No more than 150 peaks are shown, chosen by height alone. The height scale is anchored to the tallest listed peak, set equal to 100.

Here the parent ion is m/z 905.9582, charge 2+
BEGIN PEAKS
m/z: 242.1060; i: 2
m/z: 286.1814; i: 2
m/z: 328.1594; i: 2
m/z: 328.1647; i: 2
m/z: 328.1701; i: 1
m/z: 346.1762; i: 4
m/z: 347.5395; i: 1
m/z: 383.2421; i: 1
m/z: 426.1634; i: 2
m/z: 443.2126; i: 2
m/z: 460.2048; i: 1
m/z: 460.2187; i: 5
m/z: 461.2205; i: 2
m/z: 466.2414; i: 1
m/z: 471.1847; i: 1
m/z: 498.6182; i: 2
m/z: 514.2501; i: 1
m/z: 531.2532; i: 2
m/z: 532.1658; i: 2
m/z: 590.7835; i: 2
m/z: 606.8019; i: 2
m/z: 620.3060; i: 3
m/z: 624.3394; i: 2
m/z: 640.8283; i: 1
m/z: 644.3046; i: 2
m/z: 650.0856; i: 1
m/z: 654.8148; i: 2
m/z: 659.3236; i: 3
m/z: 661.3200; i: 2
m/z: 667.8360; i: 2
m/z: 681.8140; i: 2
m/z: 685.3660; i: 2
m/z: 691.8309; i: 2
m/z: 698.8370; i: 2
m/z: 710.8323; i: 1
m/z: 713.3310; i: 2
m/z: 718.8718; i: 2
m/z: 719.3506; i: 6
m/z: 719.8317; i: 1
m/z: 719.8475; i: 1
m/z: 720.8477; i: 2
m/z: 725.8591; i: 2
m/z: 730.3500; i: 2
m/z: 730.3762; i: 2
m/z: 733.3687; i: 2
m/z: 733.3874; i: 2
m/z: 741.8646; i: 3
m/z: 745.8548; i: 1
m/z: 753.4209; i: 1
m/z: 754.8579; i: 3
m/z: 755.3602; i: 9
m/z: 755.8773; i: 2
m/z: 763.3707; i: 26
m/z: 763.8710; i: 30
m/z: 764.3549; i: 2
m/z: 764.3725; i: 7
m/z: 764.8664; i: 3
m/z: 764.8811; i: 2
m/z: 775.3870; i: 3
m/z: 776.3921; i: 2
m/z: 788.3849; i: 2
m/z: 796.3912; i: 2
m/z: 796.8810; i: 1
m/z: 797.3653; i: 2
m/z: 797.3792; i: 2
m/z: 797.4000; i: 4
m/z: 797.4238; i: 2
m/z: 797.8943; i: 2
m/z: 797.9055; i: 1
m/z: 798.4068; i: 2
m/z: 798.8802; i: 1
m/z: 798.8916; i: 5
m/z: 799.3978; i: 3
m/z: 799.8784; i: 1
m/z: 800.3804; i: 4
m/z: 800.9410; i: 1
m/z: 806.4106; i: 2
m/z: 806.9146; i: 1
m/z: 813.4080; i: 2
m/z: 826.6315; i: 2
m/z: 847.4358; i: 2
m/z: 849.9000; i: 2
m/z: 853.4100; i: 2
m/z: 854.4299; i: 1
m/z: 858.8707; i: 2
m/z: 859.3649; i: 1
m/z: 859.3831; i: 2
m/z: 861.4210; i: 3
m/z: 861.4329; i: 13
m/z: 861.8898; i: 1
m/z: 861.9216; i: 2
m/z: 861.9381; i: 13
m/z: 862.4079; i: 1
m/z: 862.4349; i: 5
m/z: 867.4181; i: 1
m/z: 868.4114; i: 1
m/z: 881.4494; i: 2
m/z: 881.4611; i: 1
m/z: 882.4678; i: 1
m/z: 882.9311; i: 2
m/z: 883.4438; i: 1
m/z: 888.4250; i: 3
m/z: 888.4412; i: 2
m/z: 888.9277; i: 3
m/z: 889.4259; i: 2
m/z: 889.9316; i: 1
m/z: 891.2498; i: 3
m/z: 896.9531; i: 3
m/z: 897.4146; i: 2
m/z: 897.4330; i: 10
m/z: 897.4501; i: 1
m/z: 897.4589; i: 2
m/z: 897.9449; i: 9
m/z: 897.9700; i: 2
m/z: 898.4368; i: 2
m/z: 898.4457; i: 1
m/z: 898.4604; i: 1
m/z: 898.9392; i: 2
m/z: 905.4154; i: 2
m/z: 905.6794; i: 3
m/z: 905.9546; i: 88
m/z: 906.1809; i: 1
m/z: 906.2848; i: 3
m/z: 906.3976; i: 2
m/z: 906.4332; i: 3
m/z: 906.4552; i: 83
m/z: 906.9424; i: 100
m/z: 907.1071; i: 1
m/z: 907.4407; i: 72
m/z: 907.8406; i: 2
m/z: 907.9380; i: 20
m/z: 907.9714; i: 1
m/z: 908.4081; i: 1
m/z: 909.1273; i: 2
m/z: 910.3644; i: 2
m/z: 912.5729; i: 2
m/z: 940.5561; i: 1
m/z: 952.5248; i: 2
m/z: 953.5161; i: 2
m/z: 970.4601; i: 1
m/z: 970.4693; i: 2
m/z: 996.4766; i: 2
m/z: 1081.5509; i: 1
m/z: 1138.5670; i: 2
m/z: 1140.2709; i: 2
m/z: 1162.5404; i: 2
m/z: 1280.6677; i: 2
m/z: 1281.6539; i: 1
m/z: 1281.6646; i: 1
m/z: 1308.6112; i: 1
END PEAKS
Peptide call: LTAPPGSKEAEAQANQQA (prob. 99%)
Chemical formula: C75H123N23O29; Intensity explained: 31%; Bonds covered: 12 of 17; Protein: Adapter Sh3bgrl (Sh3bgrl, Q9JJU8); Protein positions: 97-114
Explained peaks:
b3 286.1814
y3-18 328.1647
y3 346.1762
y4 460.2187
y4 M+1 461.2205
y5 531.2532
b7 624.3394
b13^2+ 640.8283
y6 659.3236
b14-17^2+ 667.8360
y7-17 713.3310
y7 730.3500
b15^2+ 733.3687
y15-17^2+ 754.8579
y15^2+ 763.3707
y15^2+ M+1 763.8710
y15^2+ M+2 764.3725
y15^2+ M+3 764.8811
b16-18^2+ 788.3849
b16^2+ 797.4000
b16^2+ M+1 797.8943
b16^2+ M+1 797.9055
b16^2+ M+2 798.4068
y16^2+ 798.8802
y8 859.3831
b17^2+ 861.4210
b17^2+ M+1 861.9216
b9 881.4611
b9 M+1 882.4678
precursor-18^2+ 896.9531
precursor-17^2+ 897.4330
precursor-18^2+ M+1 897.4501
precursor^2+ 905.9546
b10 952.5248
b11 1081.5509
b13 1280.6677
b13 M+1 1281.6646

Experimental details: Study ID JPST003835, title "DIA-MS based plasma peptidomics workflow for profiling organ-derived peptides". The material is from Mus musculus. Sample conditions: material: liver; extract: endogenous peptide extract. The peptides were analyzed without enzymatic digestion. The instrument in this experiment was timsTOF HT.